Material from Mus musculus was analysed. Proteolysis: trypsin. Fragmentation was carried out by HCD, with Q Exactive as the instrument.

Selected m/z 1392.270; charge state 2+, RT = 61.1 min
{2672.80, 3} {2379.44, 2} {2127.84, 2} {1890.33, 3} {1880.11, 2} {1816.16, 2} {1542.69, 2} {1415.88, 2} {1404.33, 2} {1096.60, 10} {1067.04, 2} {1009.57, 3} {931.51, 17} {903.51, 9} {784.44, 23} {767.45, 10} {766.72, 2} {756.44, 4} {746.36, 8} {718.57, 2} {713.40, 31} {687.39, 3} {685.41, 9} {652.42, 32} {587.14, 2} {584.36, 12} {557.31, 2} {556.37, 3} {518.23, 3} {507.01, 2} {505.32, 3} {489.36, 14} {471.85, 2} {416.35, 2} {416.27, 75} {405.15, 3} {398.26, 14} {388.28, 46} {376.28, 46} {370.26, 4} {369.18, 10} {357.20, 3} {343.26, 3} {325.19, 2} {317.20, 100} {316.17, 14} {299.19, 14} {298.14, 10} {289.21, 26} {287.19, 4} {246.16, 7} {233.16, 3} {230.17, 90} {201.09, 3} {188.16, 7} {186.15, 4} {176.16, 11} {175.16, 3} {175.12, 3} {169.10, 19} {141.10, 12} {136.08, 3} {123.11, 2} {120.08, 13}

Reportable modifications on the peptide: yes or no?
Reportable modification: yes; a TMT 6/10/11-plex tag on the N-terminus and a TMT 6/10/11-plex tag on K21.

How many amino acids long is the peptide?
Residue count: 21.

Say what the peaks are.
317.20	b1
230.17	tag ion
416.27	b2
376.28	y1
388.28	a2
652.42	y3
713.40	b5
289.21	a1
784.44	b6
169.10	internal PA
931.51	b7
489.36	y2
398.26	b2-18
316.17	internal AFP
120.08	immonium F
584.36	b4
141.10	internal PA-28
369.18	internal PAEA
1096.60	y7
298.14	internal PAE
767.45	y4
685.41	a5
903.51	a7
756.44	a6
1009.57	y6
556.37	a4
136.08	immonium Y
201.09	internal AE
557.31	internal PAFLQ

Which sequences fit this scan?
(tmt)-SVPAEAFPAFLQTVSLEDYLK(tmt)
Chance of being right: 0.99

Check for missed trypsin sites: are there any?
Zero.